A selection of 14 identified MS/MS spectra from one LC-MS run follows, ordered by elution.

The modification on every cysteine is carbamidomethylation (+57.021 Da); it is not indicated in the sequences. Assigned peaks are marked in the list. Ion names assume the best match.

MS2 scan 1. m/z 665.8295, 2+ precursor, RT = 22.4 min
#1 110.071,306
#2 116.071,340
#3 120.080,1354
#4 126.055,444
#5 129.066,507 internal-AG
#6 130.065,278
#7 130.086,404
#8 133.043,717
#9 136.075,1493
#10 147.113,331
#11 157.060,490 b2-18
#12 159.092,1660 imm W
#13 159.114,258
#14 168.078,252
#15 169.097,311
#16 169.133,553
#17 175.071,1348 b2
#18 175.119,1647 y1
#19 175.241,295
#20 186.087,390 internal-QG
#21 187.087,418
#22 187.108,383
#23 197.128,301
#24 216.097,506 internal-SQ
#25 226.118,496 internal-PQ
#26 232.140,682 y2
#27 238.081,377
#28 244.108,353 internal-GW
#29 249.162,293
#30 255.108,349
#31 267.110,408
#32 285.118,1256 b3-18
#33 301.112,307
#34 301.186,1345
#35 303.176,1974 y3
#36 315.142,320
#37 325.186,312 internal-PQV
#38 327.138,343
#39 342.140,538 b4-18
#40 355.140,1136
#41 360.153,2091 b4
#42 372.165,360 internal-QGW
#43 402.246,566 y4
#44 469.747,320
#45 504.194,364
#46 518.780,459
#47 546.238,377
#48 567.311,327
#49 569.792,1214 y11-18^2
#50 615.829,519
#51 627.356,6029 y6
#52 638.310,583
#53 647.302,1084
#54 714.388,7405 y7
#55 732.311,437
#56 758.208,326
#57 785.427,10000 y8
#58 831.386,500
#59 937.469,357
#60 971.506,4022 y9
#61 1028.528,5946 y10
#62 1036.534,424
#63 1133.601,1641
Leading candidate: SSQGWASPQVAGR (0.99)
Observed mass: 1329.644 Da

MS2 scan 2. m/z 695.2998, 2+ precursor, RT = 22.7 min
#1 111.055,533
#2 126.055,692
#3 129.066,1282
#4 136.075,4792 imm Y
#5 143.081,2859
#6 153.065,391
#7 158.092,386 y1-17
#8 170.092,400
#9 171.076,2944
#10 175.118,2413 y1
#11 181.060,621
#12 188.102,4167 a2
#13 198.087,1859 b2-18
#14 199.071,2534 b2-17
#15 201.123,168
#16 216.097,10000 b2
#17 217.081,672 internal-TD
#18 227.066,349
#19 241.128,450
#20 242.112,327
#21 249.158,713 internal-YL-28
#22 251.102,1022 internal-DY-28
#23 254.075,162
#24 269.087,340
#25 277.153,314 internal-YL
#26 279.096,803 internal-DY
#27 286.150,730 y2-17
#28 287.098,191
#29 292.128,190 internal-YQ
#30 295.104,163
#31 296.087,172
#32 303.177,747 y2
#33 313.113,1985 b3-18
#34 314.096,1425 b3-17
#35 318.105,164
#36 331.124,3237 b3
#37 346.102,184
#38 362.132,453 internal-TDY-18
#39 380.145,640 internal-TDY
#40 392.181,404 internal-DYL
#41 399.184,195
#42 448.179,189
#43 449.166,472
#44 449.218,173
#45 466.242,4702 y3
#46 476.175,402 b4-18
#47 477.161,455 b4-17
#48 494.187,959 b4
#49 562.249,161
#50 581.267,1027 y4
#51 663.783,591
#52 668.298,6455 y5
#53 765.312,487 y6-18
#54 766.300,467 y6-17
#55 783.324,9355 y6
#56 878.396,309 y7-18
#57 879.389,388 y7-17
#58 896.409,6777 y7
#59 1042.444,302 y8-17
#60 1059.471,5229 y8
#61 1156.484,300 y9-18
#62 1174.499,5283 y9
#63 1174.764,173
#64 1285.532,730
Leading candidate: NTDYLDSDYQR (0.99)
Observed mass: 1388.585 Da

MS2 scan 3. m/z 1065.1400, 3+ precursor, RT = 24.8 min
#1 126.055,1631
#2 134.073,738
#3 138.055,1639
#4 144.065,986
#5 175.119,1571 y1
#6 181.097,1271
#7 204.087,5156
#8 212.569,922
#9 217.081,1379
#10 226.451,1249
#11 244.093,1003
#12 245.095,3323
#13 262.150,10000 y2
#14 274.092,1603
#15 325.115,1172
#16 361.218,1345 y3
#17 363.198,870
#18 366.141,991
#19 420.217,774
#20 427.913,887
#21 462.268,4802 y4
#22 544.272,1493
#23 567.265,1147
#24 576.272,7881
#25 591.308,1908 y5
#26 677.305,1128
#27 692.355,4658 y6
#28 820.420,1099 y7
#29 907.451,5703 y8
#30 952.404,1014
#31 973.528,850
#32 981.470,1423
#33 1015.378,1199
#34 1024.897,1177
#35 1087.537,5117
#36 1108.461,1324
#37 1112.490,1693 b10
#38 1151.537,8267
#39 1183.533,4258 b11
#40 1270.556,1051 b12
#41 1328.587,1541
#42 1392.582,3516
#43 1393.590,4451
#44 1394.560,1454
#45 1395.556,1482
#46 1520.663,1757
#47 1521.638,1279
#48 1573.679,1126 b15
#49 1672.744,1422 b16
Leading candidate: DSPTFGEHQLASSSEVQNGSPMSQTETVSR (0.90)
Observed mass: 3192.398 Da

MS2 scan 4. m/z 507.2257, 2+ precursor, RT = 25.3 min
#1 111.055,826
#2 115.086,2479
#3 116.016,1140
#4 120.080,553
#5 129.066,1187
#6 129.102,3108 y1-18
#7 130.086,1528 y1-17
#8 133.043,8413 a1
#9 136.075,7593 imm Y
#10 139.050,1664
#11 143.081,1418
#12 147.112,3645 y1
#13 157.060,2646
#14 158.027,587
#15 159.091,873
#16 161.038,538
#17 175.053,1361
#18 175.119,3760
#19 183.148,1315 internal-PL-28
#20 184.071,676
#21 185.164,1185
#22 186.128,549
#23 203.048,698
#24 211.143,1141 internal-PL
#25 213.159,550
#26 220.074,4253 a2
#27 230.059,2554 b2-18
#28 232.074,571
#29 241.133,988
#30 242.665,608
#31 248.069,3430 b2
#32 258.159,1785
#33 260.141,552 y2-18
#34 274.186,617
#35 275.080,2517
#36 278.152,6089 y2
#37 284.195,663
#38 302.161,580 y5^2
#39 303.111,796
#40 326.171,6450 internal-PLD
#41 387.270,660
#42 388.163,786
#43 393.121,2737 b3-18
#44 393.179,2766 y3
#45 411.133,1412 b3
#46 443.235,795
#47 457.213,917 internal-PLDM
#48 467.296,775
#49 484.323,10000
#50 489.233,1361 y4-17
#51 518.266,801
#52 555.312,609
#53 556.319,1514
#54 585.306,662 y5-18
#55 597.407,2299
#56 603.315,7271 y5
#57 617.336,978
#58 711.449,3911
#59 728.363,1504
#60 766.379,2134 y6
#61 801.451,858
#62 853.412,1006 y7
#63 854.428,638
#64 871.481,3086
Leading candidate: CSYPLDMK (0.99)
Observed mass: 1012.437 Da

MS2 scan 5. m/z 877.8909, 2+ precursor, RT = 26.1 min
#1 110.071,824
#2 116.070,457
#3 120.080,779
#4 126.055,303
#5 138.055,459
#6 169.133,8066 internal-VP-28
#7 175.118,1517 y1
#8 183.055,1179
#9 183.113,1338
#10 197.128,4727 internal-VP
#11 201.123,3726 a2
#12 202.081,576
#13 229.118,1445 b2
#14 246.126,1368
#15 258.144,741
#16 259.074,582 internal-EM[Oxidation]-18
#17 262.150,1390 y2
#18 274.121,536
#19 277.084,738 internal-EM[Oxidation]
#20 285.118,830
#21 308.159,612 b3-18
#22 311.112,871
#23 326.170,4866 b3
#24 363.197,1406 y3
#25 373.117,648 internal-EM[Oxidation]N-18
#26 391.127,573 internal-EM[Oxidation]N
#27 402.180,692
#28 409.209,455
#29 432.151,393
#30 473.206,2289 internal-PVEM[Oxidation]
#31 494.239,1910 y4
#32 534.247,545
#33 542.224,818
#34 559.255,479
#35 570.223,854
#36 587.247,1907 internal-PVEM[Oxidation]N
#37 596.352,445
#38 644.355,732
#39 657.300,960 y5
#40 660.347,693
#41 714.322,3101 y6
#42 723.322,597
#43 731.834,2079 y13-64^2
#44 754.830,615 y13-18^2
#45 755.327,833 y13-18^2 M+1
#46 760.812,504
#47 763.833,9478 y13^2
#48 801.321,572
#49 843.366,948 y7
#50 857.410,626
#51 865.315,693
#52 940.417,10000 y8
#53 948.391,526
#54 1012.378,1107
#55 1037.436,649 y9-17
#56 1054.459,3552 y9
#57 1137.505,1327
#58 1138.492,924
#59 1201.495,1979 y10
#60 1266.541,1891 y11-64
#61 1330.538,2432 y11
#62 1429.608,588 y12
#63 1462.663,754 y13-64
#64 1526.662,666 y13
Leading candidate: EVPVEM[Oxidation]NPEGYMTSR (0.99)
Observed mass: 1753.767 Da

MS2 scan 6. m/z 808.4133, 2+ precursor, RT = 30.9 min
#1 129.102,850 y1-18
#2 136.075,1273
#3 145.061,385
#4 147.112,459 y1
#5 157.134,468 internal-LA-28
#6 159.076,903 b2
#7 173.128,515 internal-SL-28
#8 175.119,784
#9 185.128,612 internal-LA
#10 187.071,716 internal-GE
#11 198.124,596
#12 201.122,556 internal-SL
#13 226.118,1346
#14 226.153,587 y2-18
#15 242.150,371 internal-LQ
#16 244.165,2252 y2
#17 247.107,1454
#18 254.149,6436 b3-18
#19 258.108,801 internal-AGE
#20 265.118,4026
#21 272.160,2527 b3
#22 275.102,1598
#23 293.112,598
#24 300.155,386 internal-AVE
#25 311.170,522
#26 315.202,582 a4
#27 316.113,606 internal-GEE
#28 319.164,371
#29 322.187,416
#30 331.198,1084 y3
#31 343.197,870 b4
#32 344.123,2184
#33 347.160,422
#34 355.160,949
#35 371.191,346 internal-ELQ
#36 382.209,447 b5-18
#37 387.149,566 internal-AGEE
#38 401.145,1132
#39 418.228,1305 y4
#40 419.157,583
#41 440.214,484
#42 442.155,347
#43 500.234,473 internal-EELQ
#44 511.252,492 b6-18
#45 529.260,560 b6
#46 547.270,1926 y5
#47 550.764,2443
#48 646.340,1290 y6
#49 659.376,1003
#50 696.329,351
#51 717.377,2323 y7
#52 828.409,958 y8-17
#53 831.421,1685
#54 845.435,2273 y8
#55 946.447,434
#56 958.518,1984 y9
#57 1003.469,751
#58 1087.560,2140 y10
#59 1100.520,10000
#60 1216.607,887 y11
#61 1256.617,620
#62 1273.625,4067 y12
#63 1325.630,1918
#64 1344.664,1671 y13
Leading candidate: ASLAGEELQAVESSPK (0.99)
Observed mass: 1614.812 Da

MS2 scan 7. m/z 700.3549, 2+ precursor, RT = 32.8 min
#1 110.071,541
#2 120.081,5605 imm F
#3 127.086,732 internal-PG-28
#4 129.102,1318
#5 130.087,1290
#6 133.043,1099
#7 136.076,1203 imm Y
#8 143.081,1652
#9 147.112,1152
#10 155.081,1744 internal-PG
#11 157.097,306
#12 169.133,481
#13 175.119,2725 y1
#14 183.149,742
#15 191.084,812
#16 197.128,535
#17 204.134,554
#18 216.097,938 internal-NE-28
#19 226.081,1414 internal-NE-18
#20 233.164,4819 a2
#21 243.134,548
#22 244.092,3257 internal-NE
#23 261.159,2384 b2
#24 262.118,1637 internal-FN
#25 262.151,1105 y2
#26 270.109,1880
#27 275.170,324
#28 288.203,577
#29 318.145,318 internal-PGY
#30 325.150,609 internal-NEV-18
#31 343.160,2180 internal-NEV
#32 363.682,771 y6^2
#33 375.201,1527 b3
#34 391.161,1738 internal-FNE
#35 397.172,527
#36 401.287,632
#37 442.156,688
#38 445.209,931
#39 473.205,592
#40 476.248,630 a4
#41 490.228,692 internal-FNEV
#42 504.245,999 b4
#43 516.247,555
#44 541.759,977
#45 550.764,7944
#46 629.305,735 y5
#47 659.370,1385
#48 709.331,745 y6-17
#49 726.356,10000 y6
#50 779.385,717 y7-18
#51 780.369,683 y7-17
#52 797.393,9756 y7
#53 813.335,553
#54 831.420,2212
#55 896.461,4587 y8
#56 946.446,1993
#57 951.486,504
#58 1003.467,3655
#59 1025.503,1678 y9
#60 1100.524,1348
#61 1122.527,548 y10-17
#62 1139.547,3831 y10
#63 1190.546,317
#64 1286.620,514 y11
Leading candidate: IFNEVAPGYFSR (0.99)
Observed mass: 1398.695 Da

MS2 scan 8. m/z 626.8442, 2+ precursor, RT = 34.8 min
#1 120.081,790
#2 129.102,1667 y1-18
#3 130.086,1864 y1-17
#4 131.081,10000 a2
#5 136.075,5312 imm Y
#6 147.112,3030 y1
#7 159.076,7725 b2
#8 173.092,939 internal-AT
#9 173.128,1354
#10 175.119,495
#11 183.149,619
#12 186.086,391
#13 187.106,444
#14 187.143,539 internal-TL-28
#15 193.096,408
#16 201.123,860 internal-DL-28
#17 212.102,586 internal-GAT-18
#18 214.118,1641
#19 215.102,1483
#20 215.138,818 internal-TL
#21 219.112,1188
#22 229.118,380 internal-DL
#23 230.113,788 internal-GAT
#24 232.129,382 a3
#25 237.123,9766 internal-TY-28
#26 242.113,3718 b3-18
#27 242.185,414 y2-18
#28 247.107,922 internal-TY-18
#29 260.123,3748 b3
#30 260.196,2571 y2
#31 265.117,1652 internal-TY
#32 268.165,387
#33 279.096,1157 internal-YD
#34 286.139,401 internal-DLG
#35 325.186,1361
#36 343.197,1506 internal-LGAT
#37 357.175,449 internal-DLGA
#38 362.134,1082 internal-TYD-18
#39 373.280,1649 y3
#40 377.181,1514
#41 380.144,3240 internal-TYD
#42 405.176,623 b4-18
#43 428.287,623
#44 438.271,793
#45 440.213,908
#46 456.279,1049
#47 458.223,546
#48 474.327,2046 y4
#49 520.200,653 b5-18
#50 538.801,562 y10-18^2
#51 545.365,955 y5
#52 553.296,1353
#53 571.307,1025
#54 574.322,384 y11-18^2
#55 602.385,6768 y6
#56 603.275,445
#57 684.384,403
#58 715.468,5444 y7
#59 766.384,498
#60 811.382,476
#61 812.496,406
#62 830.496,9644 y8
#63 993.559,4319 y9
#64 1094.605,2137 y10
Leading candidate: SATYDLGATLLK (0.99)
Observed mass: 1251.674 Da

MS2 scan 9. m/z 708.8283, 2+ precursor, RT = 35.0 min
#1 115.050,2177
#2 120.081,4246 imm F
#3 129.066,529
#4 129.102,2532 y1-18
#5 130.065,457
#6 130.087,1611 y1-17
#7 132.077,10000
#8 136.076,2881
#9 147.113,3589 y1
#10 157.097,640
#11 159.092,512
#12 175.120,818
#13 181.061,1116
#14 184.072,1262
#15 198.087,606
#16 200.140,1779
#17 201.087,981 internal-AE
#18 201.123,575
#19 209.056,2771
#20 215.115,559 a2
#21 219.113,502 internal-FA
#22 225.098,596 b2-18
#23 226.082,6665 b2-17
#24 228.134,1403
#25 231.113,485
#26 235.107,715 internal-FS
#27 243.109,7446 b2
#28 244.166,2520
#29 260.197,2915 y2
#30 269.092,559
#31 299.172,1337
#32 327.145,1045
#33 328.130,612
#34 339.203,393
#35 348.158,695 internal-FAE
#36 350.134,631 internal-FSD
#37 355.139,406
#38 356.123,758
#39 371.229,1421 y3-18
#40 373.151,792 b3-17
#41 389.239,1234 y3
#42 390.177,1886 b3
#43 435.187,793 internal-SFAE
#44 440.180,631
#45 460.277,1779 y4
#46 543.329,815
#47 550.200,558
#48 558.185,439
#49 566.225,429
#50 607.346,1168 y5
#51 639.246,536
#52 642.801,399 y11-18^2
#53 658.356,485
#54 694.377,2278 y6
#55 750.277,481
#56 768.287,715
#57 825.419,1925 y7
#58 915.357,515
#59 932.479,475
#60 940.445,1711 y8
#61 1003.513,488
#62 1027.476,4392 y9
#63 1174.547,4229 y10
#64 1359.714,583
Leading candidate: NQFSDMSFAEIK (0.99)
Observed mass: 1415.642 Da

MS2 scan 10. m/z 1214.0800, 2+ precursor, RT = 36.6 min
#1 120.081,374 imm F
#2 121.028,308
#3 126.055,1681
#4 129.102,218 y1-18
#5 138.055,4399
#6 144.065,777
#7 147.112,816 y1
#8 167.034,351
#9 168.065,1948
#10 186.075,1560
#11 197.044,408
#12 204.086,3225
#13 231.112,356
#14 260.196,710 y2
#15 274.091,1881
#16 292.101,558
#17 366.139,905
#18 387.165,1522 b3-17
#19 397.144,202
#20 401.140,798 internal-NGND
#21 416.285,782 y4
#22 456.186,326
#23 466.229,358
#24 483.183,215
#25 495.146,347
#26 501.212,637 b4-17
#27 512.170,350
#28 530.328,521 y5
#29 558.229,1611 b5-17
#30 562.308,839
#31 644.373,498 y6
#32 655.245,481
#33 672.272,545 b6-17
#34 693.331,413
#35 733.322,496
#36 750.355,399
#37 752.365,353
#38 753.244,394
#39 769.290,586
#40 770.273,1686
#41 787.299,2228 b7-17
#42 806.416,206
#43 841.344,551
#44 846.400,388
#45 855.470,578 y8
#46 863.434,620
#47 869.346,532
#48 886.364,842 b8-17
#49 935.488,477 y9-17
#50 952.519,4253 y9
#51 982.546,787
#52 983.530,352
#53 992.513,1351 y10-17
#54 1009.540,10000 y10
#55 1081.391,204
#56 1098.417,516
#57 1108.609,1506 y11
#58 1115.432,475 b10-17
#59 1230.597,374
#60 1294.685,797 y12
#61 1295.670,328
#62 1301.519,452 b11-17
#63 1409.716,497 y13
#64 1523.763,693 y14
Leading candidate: QFQNGNDVNDWVGPPNNNGVIK as its M+1 isotope (0.90)
Observed mass: 2426.145 Da (M+1 peak)

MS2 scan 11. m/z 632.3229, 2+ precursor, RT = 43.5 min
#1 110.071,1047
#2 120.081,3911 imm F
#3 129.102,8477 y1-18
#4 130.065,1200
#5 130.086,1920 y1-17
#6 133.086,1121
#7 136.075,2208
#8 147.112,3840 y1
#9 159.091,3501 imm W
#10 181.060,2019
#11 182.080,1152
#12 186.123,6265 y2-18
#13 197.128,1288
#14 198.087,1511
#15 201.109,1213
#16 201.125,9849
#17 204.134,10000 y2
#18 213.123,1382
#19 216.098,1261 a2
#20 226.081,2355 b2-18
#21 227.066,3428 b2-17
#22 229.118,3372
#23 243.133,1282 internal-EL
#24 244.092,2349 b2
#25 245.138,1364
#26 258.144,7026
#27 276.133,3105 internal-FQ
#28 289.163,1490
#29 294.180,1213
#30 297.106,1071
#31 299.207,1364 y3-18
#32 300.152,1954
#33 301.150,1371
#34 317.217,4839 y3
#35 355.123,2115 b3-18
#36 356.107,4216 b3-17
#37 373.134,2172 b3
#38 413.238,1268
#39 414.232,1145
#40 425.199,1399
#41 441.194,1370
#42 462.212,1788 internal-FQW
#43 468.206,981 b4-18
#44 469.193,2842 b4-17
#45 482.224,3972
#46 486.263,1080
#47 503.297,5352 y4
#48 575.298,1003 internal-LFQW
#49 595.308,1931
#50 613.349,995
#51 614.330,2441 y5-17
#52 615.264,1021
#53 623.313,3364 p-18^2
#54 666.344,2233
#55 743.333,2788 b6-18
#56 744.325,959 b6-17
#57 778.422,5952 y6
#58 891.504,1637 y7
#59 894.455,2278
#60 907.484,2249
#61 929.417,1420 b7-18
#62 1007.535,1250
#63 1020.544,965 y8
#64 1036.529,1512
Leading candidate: QDELFQWLGK (0.99)
Observed mass: 1262.631 Da

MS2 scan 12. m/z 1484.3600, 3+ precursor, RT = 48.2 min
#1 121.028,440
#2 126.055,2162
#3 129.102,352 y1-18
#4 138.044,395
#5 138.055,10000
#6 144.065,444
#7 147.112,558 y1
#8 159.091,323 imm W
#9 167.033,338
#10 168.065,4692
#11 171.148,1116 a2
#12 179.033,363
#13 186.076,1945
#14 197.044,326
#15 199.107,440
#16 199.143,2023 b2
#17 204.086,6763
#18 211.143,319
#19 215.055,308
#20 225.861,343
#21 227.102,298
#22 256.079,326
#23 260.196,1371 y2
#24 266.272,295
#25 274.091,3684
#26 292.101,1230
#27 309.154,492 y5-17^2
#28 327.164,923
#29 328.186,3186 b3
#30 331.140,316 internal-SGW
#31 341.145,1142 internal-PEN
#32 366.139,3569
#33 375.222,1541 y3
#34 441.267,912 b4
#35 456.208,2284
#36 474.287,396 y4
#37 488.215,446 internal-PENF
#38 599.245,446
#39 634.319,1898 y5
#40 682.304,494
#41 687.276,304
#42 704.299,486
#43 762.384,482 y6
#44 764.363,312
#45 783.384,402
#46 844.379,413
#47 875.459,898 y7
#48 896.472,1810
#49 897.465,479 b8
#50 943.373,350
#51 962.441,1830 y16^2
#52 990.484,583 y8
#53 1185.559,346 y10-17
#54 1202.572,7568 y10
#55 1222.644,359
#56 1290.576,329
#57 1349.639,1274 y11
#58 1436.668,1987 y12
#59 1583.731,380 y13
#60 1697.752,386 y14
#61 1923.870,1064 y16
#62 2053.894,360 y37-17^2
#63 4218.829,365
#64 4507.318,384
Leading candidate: VVELPTEEPEVGSTCLASGWGSIEPENFSFPDDLQCVDLK (0.90)
Observed mass: 4450.058 Da

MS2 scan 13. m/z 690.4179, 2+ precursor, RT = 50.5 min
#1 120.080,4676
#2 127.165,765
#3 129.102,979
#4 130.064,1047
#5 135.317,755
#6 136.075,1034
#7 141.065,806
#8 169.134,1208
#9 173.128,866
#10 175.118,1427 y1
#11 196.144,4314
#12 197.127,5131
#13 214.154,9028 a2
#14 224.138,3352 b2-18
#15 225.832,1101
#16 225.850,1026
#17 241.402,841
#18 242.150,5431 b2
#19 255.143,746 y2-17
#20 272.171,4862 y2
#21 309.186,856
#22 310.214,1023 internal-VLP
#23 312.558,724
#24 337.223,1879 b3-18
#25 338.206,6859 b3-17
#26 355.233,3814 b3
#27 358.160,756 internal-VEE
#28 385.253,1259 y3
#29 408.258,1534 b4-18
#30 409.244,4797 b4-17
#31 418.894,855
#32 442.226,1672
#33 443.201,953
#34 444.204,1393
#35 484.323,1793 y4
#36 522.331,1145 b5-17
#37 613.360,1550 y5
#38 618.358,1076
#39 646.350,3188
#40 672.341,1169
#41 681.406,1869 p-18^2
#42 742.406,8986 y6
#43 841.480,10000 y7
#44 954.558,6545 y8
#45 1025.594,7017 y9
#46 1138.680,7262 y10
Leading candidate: QLLALVEEVLPR (0.99)
Observed mass: 1378.821 Da

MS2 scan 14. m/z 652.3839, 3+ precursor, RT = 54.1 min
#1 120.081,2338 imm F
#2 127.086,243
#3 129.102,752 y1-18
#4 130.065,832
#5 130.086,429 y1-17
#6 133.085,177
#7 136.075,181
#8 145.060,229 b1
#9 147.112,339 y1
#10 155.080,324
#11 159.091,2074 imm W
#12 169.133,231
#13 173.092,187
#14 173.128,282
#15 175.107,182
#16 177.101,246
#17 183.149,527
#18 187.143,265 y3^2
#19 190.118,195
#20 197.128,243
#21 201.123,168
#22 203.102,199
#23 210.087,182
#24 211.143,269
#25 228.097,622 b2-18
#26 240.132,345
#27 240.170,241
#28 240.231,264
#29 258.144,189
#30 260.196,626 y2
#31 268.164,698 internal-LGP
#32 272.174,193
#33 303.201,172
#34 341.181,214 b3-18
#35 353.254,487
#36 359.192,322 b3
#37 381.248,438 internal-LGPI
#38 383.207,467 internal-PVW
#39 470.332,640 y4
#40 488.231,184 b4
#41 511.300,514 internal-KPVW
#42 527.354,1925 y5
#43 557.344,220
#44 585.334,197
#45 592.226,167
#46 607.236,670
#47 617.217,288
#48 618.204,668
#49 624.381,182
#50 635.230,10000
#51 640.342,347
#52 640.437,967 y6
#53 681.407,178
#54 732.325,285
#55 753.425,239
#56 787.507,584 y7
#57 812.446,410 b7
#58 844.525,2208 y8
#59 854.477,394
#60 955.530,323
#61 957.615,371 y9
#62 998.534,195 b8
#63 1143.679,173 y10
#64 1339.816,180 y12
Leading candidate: [Carbamyl]-TTIEKPVWLGFLGPIIK (0.99)
Observed mass: 1954.130 Da

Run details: The sample is from Homo sapiens. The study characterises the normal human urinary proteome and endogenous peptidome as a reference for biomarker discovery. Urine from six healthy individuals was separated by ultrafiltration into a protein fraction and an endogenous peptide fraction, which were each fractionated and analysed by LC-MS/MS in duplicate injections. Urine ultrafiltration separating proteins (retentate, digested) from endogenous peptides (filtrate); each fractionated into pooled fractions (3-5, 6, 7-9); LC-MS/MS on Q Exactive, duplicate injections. Conditions of this sample: material: urine; clinical group: healthy; extract: protein fraction (ultrafiltration retentate, digested); fraction: fraction 3-5; method: LC-MS/MS, Q Exactive. The experiment used HCD for fragmentation.